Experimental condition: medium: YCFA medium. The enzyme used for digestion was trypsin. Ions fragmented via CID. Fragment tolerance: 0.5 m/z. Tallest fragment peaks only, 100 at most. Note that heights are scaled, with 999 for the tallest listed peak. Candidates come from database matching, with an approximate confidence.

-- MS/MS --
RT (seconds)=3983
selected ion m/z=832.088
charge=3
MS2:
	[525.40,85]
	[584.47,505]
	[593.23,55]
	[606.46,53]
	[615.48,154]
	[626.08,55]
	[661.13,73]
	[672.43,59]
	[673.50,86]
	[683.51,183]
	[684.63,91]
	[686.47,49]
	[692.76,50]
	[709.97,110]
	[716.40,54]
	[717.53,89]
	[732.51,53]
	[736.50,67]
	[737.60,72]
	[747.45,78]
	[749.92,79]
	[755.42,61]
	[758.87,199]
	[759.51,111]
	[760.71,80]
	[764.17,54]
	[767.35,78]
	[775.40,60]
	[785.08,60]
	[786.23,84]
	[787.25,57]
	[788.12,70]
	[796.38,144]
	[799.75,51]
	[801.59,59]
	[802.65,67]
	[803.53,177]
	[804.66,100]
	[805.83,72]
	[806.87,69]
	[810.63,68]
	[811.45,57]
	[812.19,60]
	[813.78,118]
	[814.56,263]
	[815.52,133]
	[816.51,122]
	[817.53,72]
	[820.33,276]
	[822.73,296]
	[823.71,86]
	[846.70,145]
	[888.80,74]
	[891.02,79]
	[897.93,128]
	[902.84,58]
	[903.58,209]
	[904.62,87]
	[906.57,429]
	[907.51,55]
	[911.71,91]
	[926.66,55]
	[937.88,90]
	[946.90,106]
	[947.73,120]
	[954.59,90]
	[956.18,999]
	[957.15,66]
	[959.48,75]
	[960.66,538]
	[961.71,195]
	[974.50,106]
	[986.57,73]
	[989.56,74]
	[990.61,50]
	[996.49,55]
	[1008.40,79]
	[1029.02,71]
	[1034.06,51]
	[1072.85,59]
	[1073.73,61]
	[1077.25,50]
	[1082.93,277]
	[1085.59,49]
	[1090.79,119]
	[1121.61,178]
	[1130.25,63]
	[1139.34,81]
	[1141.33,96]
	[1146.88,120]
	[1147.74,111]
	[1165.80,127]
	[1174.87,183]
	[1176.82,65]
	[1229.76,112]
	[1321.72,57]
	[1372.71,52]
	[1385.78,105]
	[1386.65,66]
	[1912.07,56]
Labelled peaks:
584.47: y6+
683.51: y7+
846.70: y8+
903.58: y9+
960.66: y10+
686.47: b7+
986.57: b10+
1229.76: b13+
615.48: b13++
796.38: b17++
906.57: b19++
956.18: b20++
1139.34: b24++
1174.87: b25++
606.46: b13-H2O++
1385.78: b15-H2O+
758.87: b16-H2O++
1130.25: b24-H2O++
1165.80: b25-H2O++
684.63: y7+ isotope
904.62: y9+ isotope
961.71: y10+ isotope
1386.65: b15-H2O+ isotope
Best hit: VTIIDSGNGESGVSSMGGYVPGVLAK (secure)
Calculated mass: 2493.2421 Da; Source protein: Flotillin (SAMN02745229_00320, A0A1M5QHN4); Residues: 429-454; Observed mass: 2493.242 Da; Residues the ladder does not order: V1-G7, N8-E10, S11-V13, S14-M16, P21-L24